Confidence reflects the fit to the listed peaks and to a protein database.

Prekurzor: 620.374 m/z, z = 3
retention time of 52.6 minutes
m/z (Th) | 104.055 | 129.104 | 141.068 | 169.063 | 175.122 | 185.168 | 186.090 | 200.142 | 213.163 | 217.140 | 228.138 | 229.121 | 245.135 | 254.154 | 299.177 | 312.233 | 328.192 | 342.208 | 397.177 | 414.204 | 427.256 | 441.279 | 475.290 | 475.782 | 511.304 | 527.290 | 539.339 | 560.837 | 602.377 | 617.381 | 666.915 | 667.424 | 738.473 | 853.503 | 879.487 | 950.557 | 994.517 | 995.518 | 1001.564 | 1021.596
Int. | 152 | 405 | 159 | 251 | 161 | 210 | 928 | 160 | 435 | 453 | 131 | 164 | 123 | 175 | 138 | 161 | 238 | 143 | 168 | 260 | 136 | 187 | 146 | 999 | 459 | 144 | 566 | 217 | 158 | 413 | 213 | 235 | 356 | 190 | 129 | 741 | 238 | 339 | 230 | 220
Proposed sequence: ANLDLVLVAPN(deam)AKPPVAR
Certainty: 0.99
Modified residues: deamidation on N11
Calculated monoisotopic mass: 1858.0676 Da
Backbone bonds with an ion: 12 of 17
Protein match: Translation initiation factor IF-3 (infC, A0A291KE11)
Residues: 65-82
Taxon: Brochothrix thermosphacta
Measured neutral mass: 1858.100 Da
Residues the ladder does not order: A1-N2, A12-K13, P14-A17
Peaks accounted for: {"169.063": "b2-NH3+", "175.122": "y1+", "185.168": "int(LV-CO)", "186.090": "b2+", "200.142": "int(AK)", "213.163": "int(LV)", "228.138": "int(NL)", "229.121": "int(LD)", "299.177": "b3+", "312.233": "int(VLV)", "328.192": "int(DLV)", "342.208": "int(LDL)", "397.177": "b4-NH3+", "414.204": "b4+", "427.256": "y8++", "441.279": "int(LDLV)", "475.782": "y9++", "511.304": "y10++", "527.290": "b5+", "539.339": "y5+", "560.837": "y11++", "617.381": "y12++", "666.915": "y13++", "738.473": "y7+", "853.503": "y8+", "950.557": "y9+", "1021.596": "y10+"}

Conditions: The sample: material: bacterial cells; medium: meat simulation medium; time: exponential growth phase. Enzyme: trypsin. Fragmentation: HCD; instrument: Q Exactive HF-X.